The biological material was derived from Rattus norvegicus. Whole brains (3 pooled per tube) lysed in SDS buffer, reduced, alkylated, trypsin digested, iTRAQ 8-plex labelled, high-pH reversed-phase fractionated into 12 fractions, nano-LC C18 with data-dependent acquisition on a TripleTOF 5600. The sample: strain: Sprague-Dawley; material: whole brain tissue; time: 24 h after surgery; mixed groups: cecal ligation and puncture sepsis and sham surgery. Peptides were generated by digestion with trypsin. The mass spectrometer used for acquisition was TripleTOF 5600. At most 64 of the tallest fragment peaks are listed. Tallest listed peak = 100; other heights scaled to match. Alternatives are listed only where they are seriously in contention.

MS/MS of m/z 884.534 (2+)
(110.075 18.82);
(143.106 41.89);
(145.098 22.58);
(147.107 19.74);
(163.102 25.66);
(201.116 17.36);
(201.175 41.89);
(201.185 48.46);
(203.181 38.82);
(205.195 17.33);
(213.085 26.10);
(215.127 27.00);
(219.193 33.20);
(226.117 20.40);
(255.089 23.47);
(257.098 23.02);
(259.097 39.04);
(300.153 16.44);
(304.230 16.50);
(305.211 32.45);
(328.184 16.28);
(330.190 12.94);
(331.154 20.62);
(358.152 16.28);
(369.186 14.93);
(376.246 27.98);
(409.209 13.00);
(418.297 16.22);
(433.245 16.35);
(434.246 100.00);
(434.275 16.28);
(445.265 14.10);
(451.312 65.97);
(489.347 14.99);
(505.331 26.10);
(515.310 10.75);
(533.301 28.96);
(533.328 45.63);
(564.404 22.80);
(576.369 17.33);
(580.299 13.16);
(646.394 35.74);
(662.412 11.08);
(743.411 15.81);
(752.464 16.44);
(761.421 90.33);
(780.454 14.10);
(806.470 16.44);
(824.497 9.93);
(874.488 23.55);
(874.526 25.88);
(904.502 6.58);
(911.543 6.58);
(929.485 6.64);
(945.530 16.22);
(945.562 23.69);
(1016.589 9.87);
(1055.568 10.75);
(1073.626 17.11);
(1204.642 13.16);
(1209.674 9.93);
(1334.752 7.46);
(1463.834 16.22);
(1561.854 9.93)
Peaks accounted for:
- y1, 451.312
- y2, 564.404
- y4, 752.464
- b2, 533.328
- b4, 761.421
- b5, 874.526
- b6, 945.562
- b7, 1016.589
- b8, 1073.626
- b9, 1204.642
- y5-NH3, 806.470
- b2-H2O, 515.310
- b4-H2O, 743.411
- a2, 505.331
- tag ion, 305.211
First choice: [iTRAQ8plex]-EVLDIAAGMIK[iTRAQ8plex] [0.99]
Mods: an iTRAQ 8-plex tag on the N-terminus and an iTRAQ 8-plex tag on K11 | Monoisotopic mass: 1767.0426 Da | Share of listed intensity explained: 29% | Bonds covered: 8 of 10